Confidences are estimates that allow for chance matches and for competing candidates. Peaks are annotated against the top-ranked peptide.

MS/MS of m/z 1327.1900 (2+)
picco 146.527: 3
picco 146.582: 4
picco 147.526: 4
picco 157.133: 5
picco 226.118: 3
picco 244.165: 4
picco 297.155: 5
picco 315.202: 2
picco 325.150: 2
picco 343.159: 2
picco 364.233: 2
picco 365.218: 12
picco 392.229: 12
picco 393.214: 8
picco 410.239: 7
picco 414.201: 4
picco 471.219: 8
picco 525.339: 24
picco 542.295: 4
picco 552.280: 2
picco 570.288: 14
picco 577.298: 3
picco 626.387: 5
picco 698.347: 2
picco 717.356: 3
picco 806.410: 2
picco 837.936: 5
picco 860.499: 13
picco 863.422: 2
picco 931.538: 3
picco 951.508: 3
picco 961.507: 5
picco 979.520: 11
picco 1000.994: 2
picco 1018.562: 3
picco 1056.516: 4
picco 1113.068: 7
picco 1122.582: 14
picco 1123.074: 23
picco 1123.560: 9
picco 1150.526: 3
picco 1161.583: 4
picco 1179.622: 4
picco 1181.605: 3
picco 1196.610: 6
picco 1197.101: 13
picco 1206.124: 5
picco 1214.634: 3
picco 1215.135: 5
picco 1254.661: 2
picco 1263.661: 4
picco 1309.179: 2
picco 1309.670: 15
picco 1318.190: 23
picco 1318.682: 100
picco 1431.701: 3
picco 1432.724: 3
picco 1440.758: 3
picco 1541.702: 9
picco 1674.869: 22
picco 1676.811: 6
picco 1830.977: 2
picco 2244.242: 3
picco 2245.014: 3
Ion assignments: 244.165 [y2 +PK], 315.202 [y3 +A], 525.339 [y5 +PL], 626.387 [y6 +T], 860.499 [y8 +PH], 931.538 [y9 +A], 1018.562 [y10 +S], 1440.758 [y14], 1674.869 [y16 +PH], 837.936 [y16^2], 951.508 [y19^2 +AGV], 1122.582 [y23^2], 1214.634 [y25^2 +AI], 226.118 [b2 +QP], 297.155 [b3 +A], 410.239 [b4 +I], 979.520 [b11], 1206.124 [y25-17^2], 1254.661 [y26-17^2], 392.229 [b4-18], 393.214 [b4-17], 577.298 [b6-17], 806.410 [b9-17], 863.422 [b10-17], 961.507 [b11-18], 1196.610 [b13-17], 1056.516 [b22-17^2], 1161.583 [b24-17^2], 1197.101 [b25-17^2], 1318.190 [parent-18^2], 1318.682 [parent-17^2], 343.159 [int. PSSA], 414.201 [int. PSSAA], 471.219 [int. PSSAAG], 1123.074 [y23^2 isotope], 1215.135 [y25^2 isotope]
Candidates, best first:
1. QPAIPSSAAGVPHTSAYSAPHTPLAPK - confident, 99%
Modifications: none | Molecular formula: C119H185N33O36 | Mass error: -0.2 ppm | Share of listed intensity explained: 73% | Bonds covered: 13 of 26 | Protein: Uncharacterized protein (Amuc_2123, B2UPQ4) | Species: Akkermansia muciniphila | Precursor neutral mass: 2652.365 Da

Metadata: The sample originates from Akkermansia muciniphila ATCC BAA-835. Protease used: trypsin. Tandem mass spectra were obtained on Orbitrap Exploris 480 by means of HCD fragmentation.